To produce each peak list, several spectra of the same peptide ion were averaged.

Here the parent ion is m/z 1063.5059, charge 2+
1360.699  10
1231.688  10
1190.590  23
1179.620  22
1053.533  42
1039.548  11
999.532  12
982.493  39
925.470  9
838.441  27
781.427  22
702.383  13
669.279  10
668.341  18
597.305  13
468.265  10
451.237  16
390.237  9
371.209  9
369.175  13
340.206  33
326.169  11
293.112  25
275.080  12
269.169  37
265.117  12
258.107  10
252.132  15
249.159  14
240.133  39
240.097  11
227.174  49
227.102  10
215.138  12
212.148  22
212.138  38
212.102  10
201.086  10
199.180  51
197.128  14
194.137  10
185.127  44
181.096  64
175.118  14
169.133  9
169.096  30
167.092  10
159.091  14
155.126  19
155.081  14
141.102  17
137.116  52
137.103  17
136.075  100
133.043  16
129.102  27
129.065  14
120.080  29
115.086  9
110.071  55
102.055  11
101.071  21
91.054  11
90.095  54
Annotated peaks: 1179.620 [y11]; 227.174 [b2 +LL]; 390.237 [b3 +Y]; 129.102 [y1-H2O]; 199.180 [a2]; 101.071 [immonium Q]; 102.055 [immonium E]; 120.080 [immonium F]; 133.043 [immonium C(cam)]; 136.075 [immonium Y]
Plausible peptides:
1) LLYE[Carbamidomethyl]C[Carbamidomethyl]NPM[Carbamidomethyl]AFLAEQAGGK	very low, 30%
2) LLYEC[Carbamidomethyl]NPM[Carbamidomethyl]AFLAE[Carbamidomethyl]QAGGK	very low, 25%
These differ only in where the modification sits.

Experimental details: The material is from Escherichia coli. Acquired with HCD fragmentation.